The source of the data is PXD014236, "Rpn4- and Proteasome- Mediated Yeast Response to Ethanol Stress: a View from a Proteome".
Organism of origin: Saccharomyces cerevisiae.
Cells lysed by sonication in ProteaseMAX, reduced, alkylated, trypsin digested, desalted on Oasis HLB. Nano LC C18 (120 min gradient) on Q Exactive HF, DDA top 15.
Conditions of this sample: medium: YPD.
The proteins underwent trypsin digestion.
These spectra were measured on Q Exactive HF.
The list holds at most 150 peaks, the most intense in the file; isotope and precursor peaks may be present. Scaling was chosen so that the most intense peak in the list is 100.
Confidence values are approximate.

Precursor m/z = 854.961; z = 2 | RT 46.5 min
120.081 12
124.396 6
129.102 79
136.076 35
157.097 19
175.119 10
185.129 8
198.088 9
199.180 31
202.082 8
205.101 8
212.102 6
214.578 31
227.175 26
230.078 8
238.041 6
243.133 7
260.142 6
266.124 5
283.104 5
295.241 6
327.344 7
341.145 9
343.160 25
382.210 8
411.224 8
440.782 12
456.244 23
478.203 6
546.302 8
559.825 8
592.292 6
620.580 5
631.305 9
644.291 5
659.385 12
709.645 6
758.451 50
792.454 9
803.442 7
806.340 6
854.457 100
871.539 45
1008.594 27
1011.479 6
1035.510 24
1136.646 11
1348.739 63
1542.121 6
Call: TMKPDQHLVINISGR (confidence 0.99)
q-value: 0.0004 | Source protein: Tryptophan synthase (TRP5, P00931) | Taxon: Saccharomyces cerevisiae | Precursor neutral mass: 1707.907 Da | Order not fixed by the main ion series: T1-K3, P4-D5, N11-G14
Marked peaks: y(1) (175.119), a(2) (205.101), PDQ internal (341.145), PDQH internal (478.203), y(5) (546.302), y(10)-H2O(2+) (559.825), y(6) (659.385), y(7) (758.451), y(8) (871.539), y(9) (1008.594), y(10) (1136.646), y(12) (1348.739)